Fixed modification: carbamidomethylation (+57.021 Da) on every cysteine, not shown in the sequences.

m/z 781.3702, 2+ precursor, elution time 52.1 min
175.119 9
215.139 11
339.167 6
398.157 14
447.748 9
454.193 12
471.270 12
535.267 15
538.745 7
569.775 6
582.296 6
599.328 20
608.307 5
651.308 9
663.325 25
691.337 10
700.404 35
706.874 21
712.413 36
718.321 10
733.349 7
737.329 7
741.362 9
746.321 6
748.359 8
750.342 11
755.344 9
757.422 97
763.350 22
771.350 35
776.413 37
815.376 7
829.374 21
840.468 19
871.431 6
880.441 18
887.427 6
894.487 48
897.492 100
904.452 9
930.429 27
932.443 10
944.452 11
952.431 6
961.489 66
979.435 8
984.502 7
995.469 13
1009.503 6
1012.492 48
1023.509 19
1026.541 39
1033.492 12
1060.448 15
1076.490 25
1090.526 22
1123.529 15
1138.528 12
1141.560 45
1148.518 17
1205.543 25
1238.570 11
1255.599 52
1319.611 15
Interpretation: EINDEGQLQNVM(ox)R
Certainty: confident, 99%
Other contenders: -
Elemental formula: C62H104N20O25S
Precursor error: +3.6 ppm
Explained intensity: 47%
Bonds covered: 9 of 12
Precursor neutral mass: 1560.726 Da
Order not shown by the fragments: E1-I2, N10-M12
Assigned peaks: [(175.119, "y(1)"), (215.139, "a(2)"), (339.167, "b(3)-H2O"), (454.193, "b(4)-H2O"), (471.270, "y(4)-CH4SO"), (535.267, "y(4)"), (599.328, "y(5)-CH4SO"), (651.308, "y(11)-H2O++"), (663.325, "y(5)"), (712.413, "y(6)-CH4SO"), (776.413, "y(6)"), (840.468, "y(7)-CH4SO"), (887.427, "y(7)-NH3"), (897.492, "y(8)-CH4SO"), (904.452, "y(7)"), (944.452, "y(8)-NH3"), (961.489, "y(8)"), (1026.541, "y(9)-CH4SO"), (1090.526, "y(9)"), (1141.560, "y(10)-CH4SO"), (1205.543, "y(10)"), (1255.599, "y(11)-CH4SO"), (1319.611, "y(11)")]

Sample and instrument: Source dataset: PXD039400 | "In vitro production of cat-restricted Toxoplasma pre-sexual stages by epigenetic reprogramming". The study's record names Homo sapiens and Toxoplasma gondii RH. Recorded for this sample: strain: RH AP2XII-1 mAID / AP2XI-2 mAID; material: infected human foreskin fibroblast cells; genotype: AP2XII-1 and AP2XI-2 conditional double knockdown (auxin-inducible degron); treatment: indole-3-acetic acid (AP2 depletion); time: 48 h; medium: DMEM with 10% fetal bovine serum. Proteins were proteolysed with trypsin. Data acquired on Q Exactive HF.